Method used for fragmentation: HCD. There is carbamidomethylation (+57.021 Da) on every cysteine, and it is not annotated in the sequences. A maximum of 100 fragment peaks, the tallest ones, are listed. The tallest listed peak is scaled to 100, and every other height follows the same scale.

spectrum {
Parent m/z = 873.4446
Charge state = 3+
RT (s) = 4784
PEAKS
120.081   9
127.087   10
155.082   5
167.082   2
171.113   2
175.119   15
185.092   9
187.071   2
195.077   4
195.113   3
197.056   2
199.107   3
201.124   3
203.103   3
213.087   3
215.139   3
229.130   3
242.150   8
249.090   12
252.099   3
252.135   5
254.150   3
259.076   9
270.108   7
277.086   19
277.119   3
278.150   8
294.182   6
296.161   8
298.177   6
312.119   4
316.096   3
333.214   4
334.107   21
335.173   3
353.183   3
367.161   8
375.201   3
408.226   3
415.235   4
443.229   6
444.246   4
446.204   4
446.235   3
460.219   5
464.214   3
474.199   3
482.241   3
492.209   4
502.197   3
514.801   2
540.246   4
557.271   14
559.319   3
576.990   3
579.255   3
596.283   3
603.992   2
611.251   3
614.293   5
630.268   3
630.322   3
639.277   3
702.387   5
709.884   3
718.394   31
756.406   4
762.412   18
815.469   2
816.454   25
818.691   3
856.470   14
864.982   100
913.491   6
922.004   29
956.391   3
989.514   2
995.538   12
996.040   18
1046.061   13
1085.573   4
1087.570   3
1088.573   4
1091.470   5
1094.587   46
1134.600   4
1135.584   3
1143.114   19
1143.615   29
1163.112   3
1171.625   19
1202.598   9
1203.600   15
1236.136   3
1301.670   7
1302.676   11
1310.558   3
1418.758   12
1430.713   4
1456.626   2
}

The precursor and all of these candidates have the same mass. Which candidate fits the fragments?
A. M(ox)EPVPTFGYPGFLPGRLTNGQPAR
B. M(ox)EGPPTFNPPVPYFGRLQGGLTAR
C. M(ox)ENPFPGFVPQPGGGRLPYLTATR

M(ox)EGPPTFNPPVPYFGRLQGGLTAR, candidate B. b and y ions that find a matching peak: 5 for A, 16 for B and 4 for C.

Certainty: firm, 99%
Ions assigned: 864.982 [y16++]; 1094.587 [y20++]; 718.394 [y13++]; 1143.615 [y21++ M+1]; 922.004 [y17++]; 816.454 [y15++]; 334.107 [b3+]; 277.086 [b2+]; 1143.114 [y21++]; 1171.625 [y22++]; 996.040 [y18++ M+1]; 762.412 [y21+++]; 175.119 [y1+]; 856.470 [y16-NH3++]; 557.271 [internal PPTFN]; 1046.061 [y19++]; 995.538 [y18++]; 249.090 [a2+]; 1418.758 [y13-NH3+]; 127.087 [internal GP-CO]; 120.081 [imm. F]; 259.076 [b2-H2O+]; 242.150 [internal LQ]; 296.161 [internal PPT]; 367.161 [b4-CH4SO+]; 278.150 [internal PPT-H2O]; 270.108 [b3-CH4SO+]; 294.182 [internal PPV]; 913.491 [y17-NH3++]; 443.229 [internal PPTF]; 155.082 [internal GP]; 252.135 [internal GPP]; 702.387 [y7+]; 460.219 [internal PTFN]; 1085.573 [y20-H2O++]; 1134.600 [y21-NH3++]; 353.183 [internal GPPT]; 709.884 [y13-NH3++]; 215.139 [internal LT]; 611.251 [b6-H2O+]; 195.113 [internal PP]; 1236.136 [y23++]; 464.214 [b5-CH4SO+]; 199.107 [internal PT]; 316.096 [b3-H2O+]; 1163.112 [y22-NH3++]; 229.130 [y2-NH3+]; 213.087 [b2-CH4SO+]; 408.226 [internal NPPV]; 815.469 [y8+]; 171.113 [internal GL]; 187.071 [internal EG]; 514.801 [y10++]